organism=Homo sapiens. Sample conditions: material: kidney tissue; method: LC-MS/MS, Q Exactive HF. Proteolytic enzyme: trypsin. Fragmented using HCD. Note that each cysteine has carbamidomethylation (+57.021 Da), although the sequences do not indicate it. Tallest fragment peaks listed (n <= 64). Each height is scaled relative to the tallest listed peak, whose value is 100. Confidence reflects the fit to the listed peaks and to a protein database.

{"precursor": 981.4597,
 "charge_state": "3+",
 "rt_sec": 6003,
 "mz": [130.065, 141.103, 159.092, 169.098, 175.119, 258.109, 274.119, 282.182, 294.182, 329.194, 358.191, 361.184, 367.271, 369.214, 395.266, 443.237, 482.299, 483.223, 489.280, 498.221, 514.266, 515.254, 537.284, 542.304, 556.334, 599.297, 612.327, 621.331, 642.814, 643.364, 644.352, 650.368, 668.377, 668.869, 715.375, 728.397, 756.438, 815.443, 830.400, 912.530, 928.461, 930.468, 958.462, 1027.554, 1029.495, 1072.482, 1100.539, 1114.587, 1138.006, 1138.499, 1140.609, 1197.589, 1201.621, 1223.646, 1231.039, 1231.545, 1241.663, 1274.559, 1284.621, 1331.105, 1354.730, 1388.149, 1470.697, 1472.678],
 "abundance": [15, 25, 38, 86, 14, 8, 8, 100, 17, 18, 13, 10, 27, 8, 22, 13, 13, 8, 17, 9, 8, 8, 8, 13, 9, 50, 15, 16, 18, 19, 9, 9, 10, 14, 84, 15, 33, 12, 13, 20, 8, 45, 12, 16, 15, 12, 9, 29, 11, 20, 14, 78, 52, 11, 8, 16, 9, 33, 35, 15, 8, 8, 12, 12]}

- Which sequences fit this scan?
  PALISWMEQESEAWSPAAQDPEKGER (0.99)

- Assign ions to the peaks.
  141.10 [a2], 159.09 [immonium W], 169.10 [b2], 175.12 [y1], 258.11 [internal-EQ], 274.12 [internal-SW], 282.18 [b3], 358.19 [y6++], 361.18 [y3], 367.27 [a4], 395.27 [b4], 482.30 [b5], 483.22 [internal-PAAQD], 489.28 [y4], 515.25 [y9++], 599.30 [y11++], 642.81 [y12++], 650.37 [b6-H2O], 668.38 [b6], 715.38 [y6], 830.40 [y7], 928.46 [b8], 958.46 [y8], 1029.50 [y9], 1072.48 [y19++], 1100.54 [y10], 1138.01 [y20++], 1138.50 [y20++ M+1], 1197.59 [y11], 1231.04 [y21++], 1231.55 [y21++ M+1], 1274.56 [y22++], 1284.62 [y12], 1331.11 [y23++], 1470.70 [y13], 1472.68 [b13]